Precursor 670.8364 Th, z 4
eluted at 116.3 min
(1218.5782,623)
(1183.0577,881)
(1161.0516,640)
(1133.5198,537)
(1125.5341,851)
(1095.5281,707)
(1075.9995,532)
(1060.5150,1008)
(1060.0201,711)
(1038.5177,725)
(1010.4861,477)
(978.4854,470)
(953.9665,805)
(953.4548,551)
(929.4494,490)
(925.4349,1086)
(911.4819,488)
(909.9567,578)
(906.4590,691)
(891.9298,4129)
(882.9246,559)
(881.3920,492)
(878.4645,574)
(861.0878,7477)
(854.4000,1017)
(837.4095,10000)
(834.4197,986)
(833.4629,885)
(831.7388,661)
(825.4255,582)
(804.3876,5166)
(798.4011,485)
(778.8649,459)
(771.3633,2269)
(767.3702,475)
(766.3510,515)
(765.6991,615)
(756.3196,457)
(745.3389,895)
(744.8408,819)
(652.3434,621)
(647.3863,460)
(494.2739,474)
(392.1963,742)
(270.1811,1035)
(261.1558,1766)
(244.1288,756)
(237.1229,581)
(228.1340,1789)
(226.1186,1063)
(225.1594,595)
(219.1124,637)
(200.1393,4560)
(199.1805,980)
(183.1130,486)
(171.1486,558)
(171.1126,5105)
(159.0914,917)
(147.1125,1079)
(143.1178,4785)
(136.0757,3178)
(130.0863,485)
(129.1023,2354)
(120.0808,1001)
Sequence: VAVVQYSDRTRPEFYLNSYMNK (confidence 90%)
Mass error: +1.9 ppm | Matched intensity: 62% | Protein's organism: Homo sapiens | Precursor neutral mass: 2679.316 Da
Assignments: F immonium 120.0808, y1-H2O 129.1023, y1-NH3 130.0863, Y immonium 136.0757, a2 143.1178, y1 147.1125, b2 171.1126, internal VQ-CO 200.1393, internal VQ 228.1340, y2-NH3 244.1288, y2 261.1558, b3 270.1811, y3 392.1963, y18+++ 771.3633, y19+++ 804.3876, y20+++ 837.4095, y21+++ 861.0878, b15++ 906.4590, y14++ 909.9567

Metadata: Sample species: Homo sapiens. Conditions of this sample: material: FFPE prostate tissue; extract: whole cell protein extract; method: super-SILAC spike-in, SAX fractionation, Q Exactive. Proteolysis was carried out with trypsin. Dissociation method: HCD.